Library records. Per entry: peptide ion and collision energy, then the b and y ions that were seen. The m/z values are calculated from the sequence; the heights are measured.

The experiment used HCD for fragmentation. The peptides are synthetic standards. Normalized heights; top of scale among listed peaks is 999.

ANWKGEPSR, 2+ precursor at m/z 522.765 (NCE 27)
175.119 87 y1
186.087 150 b2
337.185 76 y6++
359.204 257 y3
372.167 147 b3
430.225 513 y7++
487.246 153 y8++
500.262 116 b4
545.268 999 y5
673.363 359 y6
686.326 113 b6
859.442 150 y7

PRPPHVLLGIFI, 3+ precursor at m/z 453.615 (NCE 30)
132.102 414 y1
254.161 96 b2
279.170 279 y2
293.166 305 b5++
342.701 541 b6++
399.243 406 b7++
455.785 185 b8++
456.289 101 y8++
484.295 999 b9++
540.837 106 b10++
585.326 152 b5
614.372 25 b11++
684.394 58 b6
967.584 247 b9
1080.668 84 b10

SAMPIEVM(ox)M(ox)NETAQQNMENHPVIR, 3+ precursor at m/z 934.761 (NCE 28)
159.076 193 b2
175.119 291 y1
290.117 138 b3
387.170 191 b4
484.324 999 y4
555.280 113 y9++
621.383 180 y5
718.857 157 y12++
769.381 150 y13++
864.469 227 y7
964.441 264 y16++
995.509 147 y8
1037.959 367 y17++
1087.493 235 y18++
1109.552 251 y9
1152.014 439 y19++
1257.083 816 y21++

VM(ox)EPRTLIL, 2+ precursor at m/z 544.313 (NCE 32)
132.102 269 y1
245.186 138 y2
247.111 250 b2
365.681 137 b6++
376.154 103 b3
422.223 223 b7++
478.765 23 b8++
494.778 9 y8++
615.419 26 y5
629.308 15 b5
712.472 999 y6
730.355 151 b6
841.514 728 y7
843.439 864 b7
956.523 279 b8
988.550 203 y8

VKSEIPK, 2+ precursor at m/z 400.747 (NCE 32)
147.113 114 y1
228.171 64 b2
244.166 999 y2
315.203 14 b3
351.213 191 y6++
357.250 96 y3
444.245 19 b4
557.329 36 b5
573.324 568 y5
654.382 5 b6
701.419 204 y6

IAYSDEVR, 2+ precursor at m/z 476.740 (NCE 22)
175.119 14 y1
185.128 570 b2
274.187 35 y2
348.192 53 b3
384.680 250 y6++
403.230 25 y3
420.198 14 y7++
435.224 15 b4
518.257 81 y4
550.251 5 b5
605.289 295 y5
679.293 4 b6
768.352 999 y6
778.362 3 b7
839.389 330 y7

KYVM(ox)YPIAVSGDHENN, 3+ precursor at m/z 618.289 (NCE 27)
133.061 168 y1
247.104 21 y2
351.170 63 b5++
386.646 94 y7++
391.234 22 b3
399.696 392 b6++
436.181 133 y8++
456.238 104 b7++
471.699 17 y9++
491.757 183 b8++
513.205 64 y4
538.269 125 b4
541.291 44 b9++
576.768 48 y11++
584.807 51 b10++
628.232 57 y5
685.254 329 y6
701.333 836 b5
772.286 999 y7
798.385 31 b6
803.882 52 b14++
860.904 128 b15++
871.354 327 y8
911.470 385 b7
942.391 442 y9
982.507 650 b8
1055.475 26 y10
1081.575 65 b9

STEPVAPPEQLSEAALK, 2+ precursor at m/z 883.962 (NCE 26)
147.113 6 y1
189.087 11 b2
260.197 9 y2
318.130 31 b3
331.234 7 y3
402.271 8 y4
415.182 25 b4
514.251 53 b5
543.295 14 y10++
585.288 204 b6
591.822 450 y11++
618.346 9 y6
627.340 83 y12++
682.341 11 b7
725.401 405 y14++
731.430 5 y7
789.922 23 y15++
859.488 9 y8
988.531 6 y9
1085.584 80 y10
1182.636 999 y11
1253.674 183 y12
1352.742 27 y13
1449.795 65 y14
1578.837 5 y15

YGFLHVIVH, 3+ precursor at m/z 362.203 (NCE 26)
156.077 999 y1
221.092 17 b2
255.145 78 y2
302.682 165 y5++
359.224 163 y6++
368.160 25 b3
368.229 81 y3
432.758 43 y7++
461.269 481 y8++
467.298 83 y4
604.357 113 y5
717.441 38 y6

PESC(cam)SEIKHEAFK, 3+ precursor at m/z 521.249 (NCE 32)
147.113 433 y1
227.103 384 b2
294.181 132 y2
314.135 91 b3
316.164 154 y5++
365.218 197 y3
436.753 151 y7++
474.165 60 b4
494.261 123 y4
534.743 50 b9++
544.790 74 y9++
624.806 111 y10++
631.320 397 y5
634.782 217 b11++
668.322 999 y11++
690.240 159 b6
708.317 169 b12++
732.843 725 y12++
759.415 188 y6
803.324 48 b7
872.499 114 y7
1088.573 74 y9

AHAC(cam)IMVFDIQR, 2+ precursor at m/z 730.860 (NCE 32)
175.119 187 y1
209.103 993 b2
280.140 349 b3
303.178 26 y2
416.262 297 y3
440.171 124 b4
531.289 27 y4
553.255 93 b5
678.357 130 y5
684.296 31 b6
695.342 212 y11++
777.425 181 y6
783.364 41 b7
908.466 404 y7
1021.550 235 y8
1181.581 565 y9
1252.618 999 y10